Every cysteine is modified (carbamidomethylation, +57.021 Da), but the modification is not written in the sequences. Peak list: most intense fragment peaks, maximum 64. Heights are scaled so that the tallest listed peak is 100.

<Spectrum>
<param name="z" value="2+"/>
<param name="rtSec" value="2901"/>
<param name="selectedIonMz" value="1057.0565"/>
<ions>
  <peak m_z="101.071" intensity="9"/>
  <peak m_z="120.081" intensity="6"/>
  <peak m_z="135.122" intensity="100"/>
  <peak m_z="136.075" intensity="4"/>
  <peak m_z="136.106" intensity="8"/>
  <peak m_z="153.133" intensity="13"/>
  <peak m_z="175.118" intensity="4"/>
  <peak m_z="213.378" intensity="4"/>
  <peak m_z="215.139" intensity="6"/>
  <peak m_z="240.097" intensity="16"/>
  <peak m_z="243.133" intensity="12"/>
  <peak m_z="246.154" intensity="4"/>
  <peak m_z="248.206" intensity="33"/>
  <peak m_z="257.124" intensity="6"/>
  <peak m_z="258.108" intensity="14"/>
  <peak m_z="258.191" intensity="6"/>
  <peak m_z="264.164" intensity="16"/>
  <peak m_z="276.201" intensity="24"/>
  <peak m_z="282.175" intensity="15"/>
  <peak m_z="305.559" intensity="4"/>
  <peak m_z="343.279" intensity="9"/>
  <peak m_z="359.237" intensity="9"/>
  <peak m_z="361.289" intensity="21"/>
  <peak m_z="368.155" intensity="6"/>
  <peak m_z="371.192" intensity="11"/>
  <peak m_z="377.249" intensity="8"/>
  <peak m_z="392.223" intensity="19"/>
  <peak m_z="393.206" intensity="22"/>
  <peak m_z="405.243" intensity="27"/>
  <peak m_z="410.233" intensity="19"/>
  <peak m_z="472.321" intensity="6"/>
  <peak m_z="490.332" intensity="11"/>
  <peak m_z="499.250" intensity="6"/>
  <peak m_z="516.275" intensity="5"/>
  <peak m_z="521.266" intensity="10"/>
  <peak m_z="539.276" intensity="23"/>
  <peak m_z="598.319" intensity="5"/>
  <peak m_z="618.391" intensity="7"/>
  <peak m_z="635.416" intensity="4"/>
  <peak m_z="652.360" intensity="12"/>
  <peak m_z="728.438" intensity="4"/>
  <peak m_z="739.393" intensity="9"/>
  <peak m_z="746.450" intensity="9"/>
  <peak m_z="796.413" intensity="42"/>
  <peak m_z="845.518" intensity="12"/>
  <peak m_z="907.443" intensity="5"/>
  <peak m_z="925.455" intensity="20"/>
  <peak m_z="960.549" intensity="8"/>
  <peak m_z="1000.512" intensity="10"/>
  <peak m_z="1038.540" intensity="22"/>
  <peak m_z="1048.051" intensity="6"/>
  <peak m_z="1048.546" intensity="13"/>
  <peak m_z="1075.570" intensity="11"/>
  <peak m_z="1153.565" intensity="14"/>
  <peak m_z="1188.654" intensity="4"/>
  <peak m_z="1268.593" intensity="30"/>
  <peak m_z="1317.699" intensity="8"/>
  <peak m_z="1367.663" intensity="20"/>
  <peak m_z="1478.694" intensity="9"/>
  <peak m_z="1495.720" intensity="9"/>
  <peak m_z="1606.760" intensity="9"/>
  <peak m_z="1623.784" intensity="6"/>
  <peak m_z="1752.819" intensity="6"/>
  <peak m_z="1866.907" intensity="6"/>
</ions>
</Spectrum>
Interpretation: IK[Label:13C(6)]LEQQVDDLEGSLEQEK[Label:13C(6)] [0.99]
Mods: a heavy SILAC label on K2 and a heavy SILAC label on K18 | Elemental formula: C77[13C]12H149N23O35 | Mass error: -0.2 ppm | Matched intensity: 87% | Bonds covered: 17 of 17 | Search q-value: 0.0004 | Precursor neutral mass: 2112.098 Da | Order not shown by the fragments: none
Annotated peaks: 101.071 = Q immonium | 135.122 = y1-H2O | 136.106 = y1-NH3 | 153.133 = y1 | 215.139 = internal LE-CO | 240.097 = internal EQ-H2O | 243.133 = internal LE | 248.206 = b2 | 257.124 = internal QQ | 258.108 = internal EQ | 264.164 = y2-H2O | 282.175 = y2 | 343.279 = b3-H2O | 359.237 = internal K[Label:13C(6)]LE-H2O | 361.289 = b3 | 371.192 = internal LEQ | 377.249 = internal K[Label:13C(6)]LE | 392.223 = y3-H2O | 393.206 = y3-NH3 | 410.233 = y3 | 472.321 = b4-H2O | 490.332 = b4 | 499.250 = internal LEQQ | 521.266 = y4-H2O | 539.276 = y4 | 618.391 = b5 | 652.360 = y5 | 728.438 = b6-H2O | 739.393 = y6 | 746.450 = b6 | 796.413 = y7 | 845.518 = b7 | 907.443 = y8-H2O | 925.455 = y8 | 960.549 = b8 | 1000.512 = y17++ | 1038.540 = y9 | 1048.051 = prec-H2O++ | 1048.546 = prec-NH3++ | 1075.570 = b9 | 1153.565 = y10 | 1188.654 = b10 | 1268.593 = y11 | 1317.699 = b11 | 1367.663 = y12 | 1478.694 = y13-NH3 | 1495.720 = y13 | 1606.760 = y14-NH3 | 1623.784 = y14 | 1752.819 = y15

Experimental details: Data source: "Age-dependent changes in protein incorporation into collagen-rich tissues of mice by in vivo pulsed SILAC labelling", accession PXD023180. The sample originates from Mus musculus. Male mice were fed a heavy-lysine SILAC diet for 3-week pulses at different ages (weaning to 7 weeks, with or without a 3-week light chase; 12–15 weeks; 42–45 weeks). The study measured new protein incorporation into cartilage, bone, skin and plasma to follow proteome turnover during skeletal growth and ageing. Experimental condition: treatment: pulsed SILAC heavy lysine diet. Cleaved with trypsin. Tandem mass spectra were obtained by HCD.